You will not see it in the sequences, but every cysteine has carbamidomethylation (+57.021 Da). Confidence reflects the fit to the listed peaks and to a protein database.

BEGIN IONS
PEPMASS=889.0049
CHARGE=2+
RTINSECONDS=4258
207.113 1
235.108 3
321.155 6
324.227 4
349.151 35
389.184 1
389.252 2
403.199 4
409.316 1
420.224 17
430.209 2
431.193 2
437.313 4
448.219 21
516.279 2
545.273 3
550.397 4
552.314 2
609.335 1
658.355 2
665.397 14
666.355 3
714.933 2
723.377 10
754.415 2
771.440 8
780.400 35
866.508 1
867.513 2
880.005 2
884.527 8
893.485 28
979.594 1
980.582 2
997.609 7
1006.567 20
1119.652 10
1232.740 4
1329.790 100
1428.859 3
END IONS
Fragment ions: {"1329.79": "y13", "349.15": "b3", "780.40": "y8", "893.49": "y9", "448.22": "b4", "1006.57": "y10", "420.22": "a4", "665.40": "y13^2", "723.38": "y7", "1119.65": "y11", "771.44": "b7", "884.53": "b8", "997.61": "b9", "321.16": "a3", "437.31": "int PLLL", "1232.74": "y12", "324.23": "int PLL", "550.40": "int PLLLL", "666.36": "y6", "1428.86": "y14", "235.11": "b2", "545.27": "b5", "658.36": "b6", "430.21": "b4-H2O", "714.93": "y14^2", "880.01": "precursor-H2O^2", "552.31": "y4", "980.58": "b9-NH3", "389.25": "y3", "431.19": "b4-NH3", "754.42": "b7-NH3", "609.34": "y5", "207.11": "a2", "866.51": "b8-H2O", "979.59": "b9-H2O"}
Shortlist:
  SFNVPLLLLGGGGYTIR	99%
Mods: none
Formula: C83H133N21O22
Mass error: +1.0 ppm
Intensity explained: 97%
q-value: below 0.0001
Neutral mass: 1775.995 Da
Order taken from the database: S1-F2, T15-R17

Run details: Material from Arabidopsis thaliana was analysed. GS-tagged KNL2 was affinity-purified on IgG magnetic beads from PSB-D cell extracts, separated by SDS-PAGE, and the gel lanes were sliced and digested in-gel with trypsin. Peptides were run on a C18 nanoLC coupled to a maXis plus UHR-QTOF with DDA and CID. Conditions of this sample: extract: IgG bead affinity purification, in-gel tryptic digest. Enzyme: trypsin. Instrument used: maXis.